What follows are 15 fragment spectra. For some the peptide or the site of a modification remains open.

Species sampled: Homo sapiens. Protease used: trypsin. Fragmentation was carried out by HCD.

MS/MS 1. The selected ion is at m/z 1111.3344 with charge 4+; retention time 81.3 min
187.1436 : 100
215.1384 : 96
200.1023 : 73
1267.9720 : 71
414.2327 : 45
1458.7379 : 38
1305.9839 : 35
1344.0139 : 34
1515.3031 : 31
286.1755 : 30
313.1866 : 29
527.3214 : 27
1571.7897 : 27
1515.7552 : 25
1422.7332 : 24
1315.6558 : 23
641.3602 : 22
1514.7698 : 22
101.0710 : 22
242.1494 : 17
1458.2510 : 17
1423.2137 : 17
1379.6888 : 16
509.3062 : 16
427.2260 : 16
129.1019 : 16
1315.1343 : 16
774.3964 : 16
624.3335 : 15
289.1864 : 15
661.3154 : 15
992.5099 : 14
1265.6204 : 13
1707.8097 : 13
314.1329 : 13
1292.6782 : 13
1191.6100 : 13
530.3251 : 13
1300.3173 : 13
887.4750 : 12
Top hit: TLAQLNPESSLFIIASKTFTTQETITNAETAKEWFLQAAK
How sure: 90%
Modified residues: none; Calculated monoisotopic mass: 4441.3057 Da; Taxon: Homo sapiens; Stretches of unproven order: T1-L2, P7-I13, S16-E29, T30-K32, E33-F35, L36-Q37, A38-K40
Ion assignments: immonium Q = 101.0710 | y1-H2O = 129.1019 | a2 = 187.1436 | internal AQ = 200.1023 | b2 = 215.1384 | internal QL = 242.1494 | b3 = 286.1755 | y3 = 289.1864 | internal LAQ = 313.1866 | internal PES = 314.1329 | b4 = 414.2327 | internal AQLN = 427.2260 | b5-H2O = 509.3062 | b5 = 527.3214 | y5 = 530.3251 | b6-NH3 = 624.3335 | b6 = 641.3602 | internal PESSLF = 661.3154 | y8 = 992.5099 | y34 3+ = 1267.9720 | y11 = 1292.6782 | y35 3+ = 1305.9839 | y25 2+ = 1422.7332 | y26 2+ = 1458.2510 | y27 2+ = 1514.7698

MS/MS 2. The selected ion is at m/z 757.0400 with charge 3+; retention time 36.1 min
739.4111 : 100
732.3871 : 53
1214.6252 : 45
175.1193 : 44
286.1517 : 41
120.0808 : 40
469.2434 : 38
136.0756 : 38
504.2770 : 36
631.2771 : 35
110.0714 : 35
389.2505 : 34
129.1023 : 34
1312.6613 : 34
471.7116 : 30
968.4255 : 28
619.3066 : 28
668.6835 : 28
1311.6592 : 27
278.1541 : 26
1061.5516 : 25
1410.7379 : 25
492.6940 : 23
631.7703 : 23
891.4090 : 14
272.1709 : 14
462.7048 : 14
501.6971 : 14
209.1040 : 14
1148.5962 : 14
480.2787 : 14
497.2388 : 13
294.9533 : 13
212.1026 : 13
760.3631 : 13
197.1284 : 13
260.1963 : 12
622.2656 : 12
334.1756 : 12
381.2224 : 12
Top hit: YTHAAN[+0.9840]TVVYSSNKIDDTIR
How sure: 90%
Modified residues: deamidation on N6; Calculated monoisotopic mass: 2268.1022 Da; Taxon: Homo sapiens; Stretches of unproven order: Y1-V8, S12-K14, T18-I19
Ion assignments: immonium H = 110.0714 | immonium Y = 136.0756 | y1 = 175.1193 | y3 = 389.2505 | y4 = 504.2770 | y5 = 619.3066 | y6 = 732.3871 | b14-H2O 2+ = 760.3631 | y9 = 1061.5516 | y10 = 1148.5962 | y11 = 1311.6592 | y11 iso1 = 1312.6613 | y12 = 1410.7379

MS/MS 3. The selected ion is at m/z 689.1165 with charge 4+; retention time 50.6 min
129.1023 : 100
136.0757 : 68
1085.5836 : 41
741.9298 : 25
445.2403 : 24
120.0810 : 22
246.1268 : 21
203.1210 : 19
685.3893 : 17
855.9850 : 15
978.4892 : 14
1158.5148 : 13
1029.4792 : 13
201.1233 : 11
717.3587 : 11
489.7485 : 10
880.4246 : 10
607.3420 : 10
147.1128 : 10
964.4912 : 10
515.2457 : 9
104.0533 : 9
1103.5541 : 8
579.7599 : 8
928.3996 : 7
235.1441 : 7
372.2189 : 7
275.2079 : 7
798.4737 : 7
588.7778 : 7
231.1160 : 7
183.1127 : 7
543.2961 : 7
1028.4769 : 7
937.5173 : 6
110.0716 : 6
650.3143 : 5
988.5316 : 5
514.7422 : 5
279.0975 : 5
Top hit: MVKETQYYDILGVKPSASPEEIKK
How sure: 99%
Modified residues: none; Calculated monoisotopic mass: 2752.4357 Da; Taxon: Homo sapiens; Stretches of unproven order: M1-V2, K3-Q6, G12-V13, S16-S18, P19-I22
Ion assignments: immonium M = 104.0533 | y1-H2O = 129.1023 | immonium Y = 136.0757 | y1 = 147.1128 | a2 = 203.1210 | b2 = 231.1160 | y2 = 275.2079 | internal YD = 279.0975 | y6 2+ = 372.2189 | y10 2+ = 543.2961 | b9 2+ = 579.7599 | y11 2+ = 607.3420 | y13 2+ = 685.3893 | b6 = 717.3587 | y14 2+ = 741.9298 | y15 2+ = 798.4737 | y16 2+ = 855.9850 | b7 = 880.4246 | y17 2+ = 937.5173 | y9 = 988.5316 | y10 = 1085.5836 | b9 = 1158.5148

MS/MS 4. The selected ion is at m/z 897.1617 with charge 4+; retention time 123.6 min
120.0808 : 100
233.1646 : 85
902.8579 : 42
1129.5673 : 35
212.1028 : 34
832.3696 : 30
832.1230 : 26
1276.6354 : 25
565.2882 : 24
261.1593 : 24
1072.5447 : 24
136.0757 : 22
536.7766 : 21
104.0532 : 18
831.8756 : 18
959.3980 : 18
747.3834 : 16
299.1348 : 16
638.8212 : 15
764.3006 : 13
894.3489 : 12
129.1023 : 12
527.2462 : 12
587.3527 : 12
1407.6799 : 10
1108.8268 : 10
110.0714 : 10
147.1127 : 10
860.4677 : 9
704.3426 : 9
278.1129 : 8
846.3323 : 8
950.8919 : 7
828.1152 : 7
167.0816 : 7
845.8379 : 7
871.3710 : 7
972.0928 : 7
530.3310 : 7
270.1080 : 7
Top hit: LFPNSLDQTDMHGDSEYNIMFGPDIC[+57.0215]GPGTKK at M+1
How sure: 85%
Runners-up: other 15%
Modified residues: carbamidomethylation on C26; Calculated monoisotopic mass: 3583.6058 Da; Taxon: Homo sapiens; Stretches of unproven order: L1-F2, P3-I19, P23-D24, P28-K31
Ion assignments: immonium M = 104.0532 | immonium H = 110.0714 | immonium F = 120.0808 | y1-H2O = 129.1023 | immonium Y = 136.0757 | y1 = 147.1127 | internal PN = 212.1028 | a2 = 233.1646 | b2 = 261.1593 | internal GPD = 270.1080 | internal YN = 278.1129 | internal PNS = 299.1348 | internal PNSLD = 527.2462 | y5 = 530.3310 | y10 2+ = 536.7766 | y11 2+ = 565.2882 | y6 = 587.3527 | y12 2+ = 638.8212 | y13 2+ = 704.3426 | y7 = 747.3834 | y30 4+ = 831.8756 | y30 4+ iso1 = 832.1230 | y30 4+ iso2 = 832.3696 | y8 = 860.4677 | y10 = 1072.5447 | y30 3+ = 1108.8268 | y11 = 1129.5673 | y12 = 1276.6354 | y13 = 1407.6799

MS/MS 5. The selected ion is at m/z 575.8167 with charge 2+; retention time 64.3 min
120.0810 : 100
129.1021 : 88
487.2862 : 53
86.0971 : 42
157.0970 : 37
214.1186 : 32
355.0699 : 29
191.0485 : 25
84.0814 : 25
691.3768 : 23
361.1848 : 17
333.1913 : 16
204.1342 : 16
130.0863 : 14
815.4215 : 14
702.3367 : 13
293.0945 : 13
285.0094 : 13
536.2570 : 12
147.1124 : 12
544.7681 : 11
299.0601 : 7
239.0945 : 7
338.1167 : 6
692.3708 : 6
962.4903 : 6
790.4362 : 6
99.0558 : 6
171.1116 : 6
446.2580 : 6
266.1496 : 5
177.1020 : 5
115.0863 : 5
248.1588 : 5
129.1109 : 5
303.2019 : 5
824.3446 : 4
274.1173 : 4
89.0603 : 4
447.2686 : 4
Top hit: [+43.0058]-IGFVGFPSVGK
How sure: 99%
Modified residues: carbamylation on the N-terminus; Calculated monoisotopic mass: 1149.6182 Da; Taxon: Homo sapiens; Stretches of unproven order: G5-F6, P7-S8
Ion assignments: immonium K-NH3 = 84.0814 | immonium L/I = 86.0971 | immonium F = 120.0810 | a1 = 129.1021 | y1-NH3 = 130.0863 | y1 = 147.1124 | b1 = 157.0970 | y2 = 204.1342 | b2 = 214.1186 | y3 = 303.2019 | a3 = 333.1913 | b3 = 361.1848 | y5 = 487.2862 | y7 = 691.3768 | y8 = 790.4362

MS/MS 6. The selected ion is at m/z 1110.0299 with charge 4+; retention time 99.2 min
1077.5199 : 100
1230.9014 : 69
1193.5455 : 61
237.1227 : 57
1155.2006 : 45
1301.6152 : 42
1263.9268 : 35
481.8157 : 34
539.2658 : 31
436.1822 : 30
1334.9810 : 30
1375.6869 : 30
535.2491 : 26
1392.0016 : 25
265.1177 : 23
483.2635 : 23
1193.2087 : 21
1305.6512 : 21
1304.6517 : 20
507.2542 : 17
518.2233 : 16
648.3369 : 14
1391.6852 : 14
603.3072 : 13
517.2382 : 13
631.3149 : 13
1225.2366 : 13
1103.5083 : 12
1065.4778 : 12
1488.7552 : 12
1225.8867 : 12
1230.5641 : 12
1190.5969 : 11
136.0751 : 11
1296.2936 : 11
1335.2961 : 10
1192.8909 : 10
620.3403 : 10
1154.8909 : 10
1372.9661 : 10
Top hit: TYGNVLVLDGVIQC[+57.0215]TERDEFSYQEMIANLPLC[+57.0215]SHPNPR at M+1
How sure: 80%
Runners-up: other 20%
Ion assignments: immonium Y = 136.0751 | a2 = 237.1227 | b2 = 265.1177 | b4 = 436.1822 | y4 = 483.2635 | a5 = 507.2542 | b5-H2O = 517.2382 | b5-NH3 = 518.2233 | b5 = 535.2491 | y9 2+ = 539.2658 | y5-NH3 = 603.3072 | a6 = 620.3403 | b6-NH3 = 631.3149 | b6 = 648.3369 | y9 = 1077.5199 | y10 = 1190.5969 | y30 3+ = 1192.8909 | y20-NH3 2+ = 1193.5455 | y31 3+ = 1230.5641 | y31 3+ iso1 = 1230.9014 | y11 = 1304.6517 | y11 iso1 = 1305.6512 | y12 = 1375.6869 | y13 = 1488.7552

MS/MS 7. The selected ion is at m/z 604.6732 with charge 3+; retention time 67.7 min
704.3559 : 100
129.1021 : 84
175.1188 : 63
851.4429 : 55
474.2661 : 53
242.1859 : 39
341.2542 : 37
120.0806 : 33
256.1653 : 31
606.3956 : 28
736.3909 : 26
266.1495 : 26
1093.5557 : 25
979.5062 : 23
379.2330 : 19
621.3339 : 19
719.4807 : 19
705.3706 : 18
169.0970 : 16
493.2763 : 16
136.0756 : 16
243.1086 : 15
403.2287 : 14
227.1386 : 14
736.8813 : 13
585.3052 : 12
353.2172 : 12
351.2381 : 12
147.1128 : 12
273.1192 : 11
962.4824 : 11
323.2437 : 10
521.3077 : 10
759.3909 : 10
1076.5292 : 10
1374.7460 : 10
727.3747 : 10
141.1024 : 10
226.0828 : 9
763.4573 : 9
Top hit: LKVPPAINQFTQ[+0.9840]ALDR
How sure: 98%
Modified residues: deamidation on Q12; Calculated monoisotopic mass: 1810.9941 Da; Taxon: Homo sapiens; Stretches of unproven order: L1-K2, P4-A6, N8-F10, T11-Q12, L14-D15
Ion assignments: immonium F = 120.0806 | internal PA-CO = 141.1024 | internal PA = 169.0970 | y1 = 175.1188 | b2 = 242.1859 | internal NQ = 243.1086 | internal PPA = 266.1495 | y2-NH3 = 273.1192 | b3-H2O = 323.2437 | b3 = 341.2542 | b7-H2O 2+ = 351.2381 | internal PPAI = 379.2330 | y3 = 403.2287 | y4 = 474.2661 | internal PPAIN = 493.2763 | b6 = 606.3956 | internal PPAINQ = 621.3339 | y6 = 704.3559 | b7 = 719.4807 | y13-H2O 2+ = 727.3747

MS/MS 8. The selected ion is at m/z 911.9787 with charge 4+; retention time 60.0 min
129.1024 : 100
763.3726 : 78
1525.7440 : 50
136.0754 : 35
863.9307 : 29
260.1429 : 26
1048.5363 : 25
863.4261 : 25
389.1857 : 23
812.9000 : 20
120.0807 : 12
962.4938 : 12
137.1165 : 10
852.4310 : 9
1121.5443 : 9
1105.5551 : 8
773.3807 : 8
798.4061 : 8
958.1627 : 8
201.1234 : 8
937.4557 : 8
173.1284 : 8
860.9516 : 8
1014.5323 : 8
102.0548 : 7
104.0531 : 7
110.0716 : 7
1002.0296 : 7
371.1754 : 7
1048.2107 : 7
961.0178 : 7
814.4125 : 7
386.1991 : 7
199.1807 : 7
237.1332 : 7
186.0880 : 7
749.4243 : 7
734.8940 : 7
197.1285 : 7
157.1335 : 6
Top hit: MKEIAEAYLGKTVTNAVVTVPAYFNDSQRQATK at M+1
How sure: 90%
Modified residues: none; Calculated monoisotopic mass: 3642.8716 Da; Taxon: Homo sapiens; Stretches of unproven order: M1-K2, A5-A7, Y8-V13, T14-A16, P21-Q28, R29-K33
Ion assignments: immonium E = 102.0548 | immonium M = 104.0531 | immonium F = 120.0807 | y1-H2O = 129.1024 | immonium Y = 136.0754 | internal TV-CO = 173.1284 | b3-H2O 2+ = 186.0880 | internal VP = 197.1285 | internal TV = 201.1234 | b2 = 260.1429 | b3-H2O = 371.1754 | b3 = 389.1857 | y13 2+ = 763.3726 | b7 = 773.3807 | y14 2+ = 812.9000 | b16-NH3 2+ = 852.4310 | b16 2+ = 860.9516 | y15 2+ = 863.4261 | y15 2+ iso1 = 863.9307 | y17 2+ = 962.4938 | b19-NH3 2+ = 1002.0296 | b28 3+ = 1014.5323 | y29 3+ = 1048.2107 | y29 3+ iso1 = 1048.5363 | y20 2+ = 1105.5551 | y13 = 1525.7440

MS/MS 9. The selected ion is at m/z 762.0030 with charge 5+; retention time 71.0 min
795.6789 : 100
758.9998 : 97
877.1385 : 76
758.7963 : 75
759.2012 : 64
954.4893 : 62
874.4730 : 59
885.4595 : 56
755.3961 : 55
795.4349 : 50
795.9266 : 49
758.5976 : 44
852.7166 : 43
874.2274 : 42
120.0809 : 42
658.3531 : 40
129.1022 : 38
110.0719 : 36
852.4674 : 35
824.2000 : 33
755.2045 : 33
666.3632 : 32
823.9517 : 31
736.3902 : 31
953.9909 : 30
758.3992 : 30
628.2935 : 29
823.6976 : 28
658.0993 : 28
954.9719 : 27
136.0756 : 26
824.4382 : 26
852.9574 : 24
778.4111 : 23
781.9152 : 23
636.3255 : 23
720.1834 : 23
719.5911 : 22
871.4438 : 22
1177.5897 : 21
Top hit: [-17.0265]-QTTSNLGHLNKPSIQALIHGLNRHYYSITINYR
How sure: 60%
Runners-up: other 40%
Ion assignments: immonium H = 110.0719 | immonium Y = 136.0756 | b6 = 628.2935 | y15 3+ = 636.3255 | y5 = 666.3632 | y31 5+ = 719.5911 | b21 3+ = 736.3902 | precursor-H2O 5+ = 758.3992 | precursor-NH3 5+ = 758.5976 | precursor-NH3 5+ iso1 = 758.7963 | precursor-NH3 5+ iso2 = 758.9998 | precursor-NH3 5+ iso3 = 759.2012 | y22 3+ = 877.1385 | y14 2+ = 885.4595 | y15 2+ = 953.9909 | y15 2+ iso1 = 954.4893 | b11 = 1177.5897

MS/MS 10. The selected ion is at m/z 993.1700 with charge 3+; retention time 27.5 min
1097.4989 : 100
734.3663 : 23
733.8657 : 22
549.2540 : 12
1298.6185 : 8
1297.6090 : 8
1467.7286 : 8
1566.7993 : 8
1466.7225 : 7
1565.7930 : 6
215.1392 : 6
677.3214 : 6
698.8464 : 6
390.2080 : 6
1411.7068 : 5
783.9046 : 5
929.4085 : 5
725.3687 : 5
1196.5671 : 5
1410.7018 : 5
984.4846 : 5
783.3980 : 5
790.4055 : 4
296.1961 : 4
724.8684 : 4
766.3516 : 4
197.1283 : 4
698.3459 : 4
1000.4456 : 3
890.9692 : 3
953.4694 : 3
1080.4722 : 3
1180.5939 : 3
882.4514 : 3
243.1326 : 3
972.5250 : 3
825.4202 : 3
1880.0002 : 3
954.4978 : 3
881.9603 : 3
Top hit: [+42.0106]-EIAEAYLGGKVHSAVITVPAYFNDSQR
How sure: 85%
Runners-up: other 15%
Modified residues: acetylation on the N-terminus; Calculated monoisotopic mass: 2976.4981 Da; Taxon: Homo sapiens; Stretches of unproven order: E1-V15, F22-D24, S25-R27
Ion assignments: internal VP = 197.1283 | internal IT = 215.1392 | y3 = 390.2080 | y9 2+ = 549.2540 | y6 = 766.3516 | y15-H2O 2+ = 825.4202 | y7 = 929.4085 | y8 = 1000.4456 | y9-NH3 = 1080.4722 | y9 = 1097.4989 | y10 = 1196.5671 | y11 = 1297.6090 | y11 iso1 = 1298.6185 | y12 = 1410.7018 | y12 iso1 = 1411.7068

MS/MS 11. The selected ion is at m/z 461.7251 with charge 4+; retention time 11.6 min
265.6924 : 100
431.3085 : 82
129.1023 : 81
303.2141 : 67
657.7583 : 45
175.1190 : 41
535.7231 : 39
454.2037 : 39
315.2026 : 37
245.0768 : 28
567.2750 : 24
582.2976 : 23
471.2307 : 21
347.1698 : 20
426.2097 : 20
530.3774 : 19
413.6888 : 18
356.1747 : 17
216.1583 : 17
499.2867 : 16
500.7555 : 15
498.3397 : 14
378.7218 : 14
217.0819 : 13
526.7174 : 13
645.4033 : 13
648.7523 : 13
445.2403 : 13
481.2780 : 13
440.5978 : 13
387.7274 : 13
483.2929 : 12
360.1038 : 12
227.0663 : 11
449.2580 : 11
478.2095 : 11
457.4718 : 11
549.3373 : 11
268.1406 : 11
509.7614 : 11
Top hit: [-17.0265]-QRGEKEDEDEDVKKR
How sure: 99%
Modified residues: cyclisation to pyroglutamate on the N-terminus; Calculated monoisotopic mass: 1842.8708 Da; Taxon: Homo sapiens; Stretches of unproven order: Q1-R2, G3-E4
Ion assignments: y1 = 175.1190 | y3 2+ = 216.1583 | internal ED-CO = 217.0819 | internal ED-H2O = 227.0663 | internal ED = 245.0768 | y4 2+ = 265.6924 | b2 = 268.1406 | y2 = 303.2141 | b6-H2O 2+ = 347.1698 | b6 2+ = 356.1747 | internal DED = 360.1038 | y6-H2O 2+ = 378.7218 | y6 2+ = 387.7274 | b7 2+ = 413.6888 | a4 = 426.2097 | y3 = 431.3085 | y7 2+ = 445.2403 | b4 = 454.2037 | precursor-NH3 4+ = 457.4718 | b8 2+ = 478.2095 | y8-H2O 2+ = 500.7555 | y8 2+ = 509.7614 | b9-H2O 2+ = 526.7174 | y4 = 530.3774 | b9 2+ = 535.7231 | y9 2+ = 567.2750 | b5 = 582.2976 | y5 = 645.4033 | b11-H2O 2+ = 648.7523 | b11 2+ = 657.7583

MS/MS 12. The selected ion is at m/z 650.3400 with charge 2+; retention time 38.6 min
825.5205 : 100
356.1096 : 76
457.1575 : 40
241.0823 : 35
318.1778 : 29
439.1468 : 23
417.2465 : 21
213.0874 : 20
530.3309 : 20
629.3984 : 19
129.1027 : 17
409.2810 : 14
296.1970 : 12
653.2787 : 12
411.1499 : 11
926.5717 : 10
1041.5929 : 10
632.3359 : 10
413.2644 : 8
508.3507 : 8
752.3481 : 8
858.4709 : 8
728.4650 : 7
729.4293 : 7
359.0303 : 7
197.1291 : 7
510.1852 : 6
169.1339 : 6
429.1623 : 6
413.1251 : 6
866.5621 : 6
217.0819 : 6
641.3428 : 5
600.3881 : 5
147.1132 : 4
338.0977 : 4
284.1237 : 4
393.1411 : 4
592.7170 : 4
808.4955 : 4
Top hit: [+42.0106]-TDDTPVVLVGNK
How sure: 90%
Modified residues: acetylation on the N-terminus; Calculated monoisotopic mass: 1298.6718 Da; Taxon: Homo sapiens; Stretches of unproven order: T1-D2, G10-N11
Ion assignments: y1-H2O = 129.1027 | y1 = 147.1132 | internal PV-CO = 169.1339 | internal PV = 197.1291 | internal DT = 217.0819 | b2-H2O = 241.0823 | internal PVV = 296.1970 | y3 = 318.1778 | b3-H2O = 356.1096 | internal PVVL = 409.2810 | y8 2+ = 413.2644 | y4 = 417.2465 | internal DDTP = 429.1623 | b4-H2O = 457.1575 | internal PVVLV = 508.3507 | y5 = 530.3309 | y6 = 629.3984 | precursor-H2O 2+ = 641.3428 | b6-H2O = 653.2787 | y7 = 728.4650 | b7-H2O = 752.3481 | y8-NH3 = 808.4955 | y8 = 825.5205 | y9 = 926.5717 | y10 = 1041.5929

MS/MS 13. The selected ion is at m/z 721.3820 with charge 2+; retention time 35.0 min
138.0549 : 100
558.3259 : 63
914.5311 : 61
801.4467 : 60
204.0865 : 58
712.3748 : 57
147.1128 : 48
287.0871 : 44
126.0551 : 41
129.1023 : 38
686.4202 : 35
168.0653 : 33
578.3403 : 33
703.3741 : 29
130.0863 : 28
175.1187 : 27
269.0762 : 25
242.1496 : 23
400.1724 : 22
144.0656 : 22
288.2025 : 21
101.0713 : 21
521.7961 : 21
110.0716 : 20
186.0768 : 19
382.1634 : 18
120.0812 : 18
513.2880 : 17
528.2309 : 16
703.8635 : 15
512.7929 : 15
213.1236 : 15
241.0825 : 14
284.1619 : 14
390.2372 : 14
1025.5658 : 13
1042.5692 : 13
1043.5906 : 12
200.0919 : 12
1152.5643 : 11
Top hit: [+42.0106]-EDLQLDKPASGVK
How sure: 99%
Modified residues: acetylation on the N-terminus; Calculated monoisotopic mass: 1440.7460 Da; Taxon: Homo sapiens; Stretches of unproven order: E1-D2, P8-A9, S10-V12
Ion assignments: immonium Q = 101.0713 | y1-H2O = 129.1023 | y1-NH3 = 130.0863 | a1 = 144.0656 | y1 = 147.1128 | internal LQ = 242.1496 | b2-H2O = 269.0762 | b2 = 287.0871 | b3-H2O = 382.1634 | y4 = 390.2372 | b3 = 400.1724 | y10-H2O 2+ = 512.7929 | y10-NH3 2+ = 513.2880 | y10 2+ = 521.7961 | b4 = 528.2309 | y6 = 558.3259 | y11 2+ = 578.3403 | y7 = 686.4202 | precursor-H2O 2+ = 712.3748 | y8 = 801.4467 | y9 = 914.5311 | y10-NH3 = 1025.5658

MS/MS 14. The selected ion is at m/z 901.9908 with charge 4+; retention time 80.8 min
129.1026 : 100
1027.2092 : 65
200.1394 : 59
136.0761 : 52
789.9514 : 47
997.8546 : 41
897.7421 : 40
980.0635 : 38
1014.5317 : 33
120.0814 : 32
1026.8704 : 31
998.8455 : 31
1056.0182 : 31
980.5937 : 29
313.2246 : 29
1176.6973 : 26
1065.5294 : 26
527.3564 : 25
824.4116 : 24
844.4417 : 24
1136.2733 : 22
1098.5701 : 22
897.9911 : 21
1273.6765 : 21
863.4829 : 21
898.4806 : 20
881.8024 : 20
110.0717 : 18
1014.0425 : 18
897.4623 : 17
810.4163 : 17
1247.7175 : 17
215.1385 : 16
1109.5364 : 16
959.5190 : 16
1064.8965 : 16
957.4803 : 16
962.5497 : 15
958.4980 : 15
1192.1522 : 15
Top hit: AKLTISPDYAYGATGHPGIIPPHATLVFDVELLK
How sure: 90%
Modified residues: none; Calculated monoisotopic mass: 3603.9341 Da; Stretches of unproven order: A1-K2, T4-I5, P7-H16, P17-I19, P21-H23, T25-L26, F28-K34
Ion assignments: immonium H = 110.0717 | immonium F = 120.0814 | y1-H2O = 129.1026 | immonium Y = 136.0761 | b2 = 200.1394 | internal LT = 215.1385 | b3 = 313.2246 | b5 = 527.3564 | y14 2+ = 789.9514 | b24 3+ = 810.4163 | y7 = 863.4829 | b26 3+ = 881.8024 | precursor-NH3 4+ = 897.7421 | precursor-NH3 4+ iso1 = 897.9911 | b19 2+ = 957.4803 | y8 = 962.5497 | y18 2+ = 980.0635 | y28 3+ = 997.8546 | b20 2+ = 1014.0425 | y29 3+ = 1026.8704 | y29 3+ iso1 = 1027.2092 | y10 = 1176.6973 | y11 = 1247.7175

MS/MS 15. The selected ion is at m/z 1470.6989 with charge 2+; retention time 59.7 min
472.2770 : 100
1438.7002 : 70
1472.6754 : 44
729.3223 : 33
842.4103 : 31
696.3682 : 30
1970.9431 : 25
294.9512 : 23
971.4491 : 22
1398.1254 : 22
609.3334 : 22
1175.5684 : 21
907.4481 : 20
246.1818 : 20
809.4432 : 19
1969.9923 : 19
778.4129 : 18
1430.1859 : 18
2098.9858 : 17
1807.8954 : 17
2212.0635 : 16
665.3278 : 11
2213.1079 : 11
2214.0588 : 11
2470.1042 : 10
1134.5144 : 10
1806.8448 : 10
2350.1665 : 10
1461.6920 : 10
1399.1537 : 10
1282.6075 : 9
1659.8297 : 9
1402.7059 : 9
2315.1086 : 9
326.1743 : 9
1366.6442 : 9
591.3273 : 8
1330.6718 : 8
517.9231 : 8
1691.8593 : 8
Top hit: TM[+15.9949]ETLHLEYFEEAMNYLLSHPEVK
How sure: 90%
Modified residues: oxidation on M2; Calculated monoisotopic mass: 2939.3721 Da; Taxon: Homo sapiens; Stretches of unproven order: T1-H6, E11-A13, M14-L17, P21-E22, V23-K24
Ion assignments: y2 = 246.1818 | y4 = 472.2770 | y5-H2O = 591.3273 | y5 = 609.3334 | b6-CH4SO = 665.3278 | y6 = 696.3682 | b6 = 729.3223 | b7-CH4SO = 778.4129 | y7 = 809.4432 | b7 = 842.4103 | b8-CH4SO = 907.4481 | b8 = 971.4491 | b9 = 1134.5144 | y11 = 1330.6718 | precursor-CH4SO 2+ = 1438.7002 | precursor-H2O 2+ = 1461.6920 | y14 = 1659.8297 | y17 = 2098.9858 | y18 = 2212.0635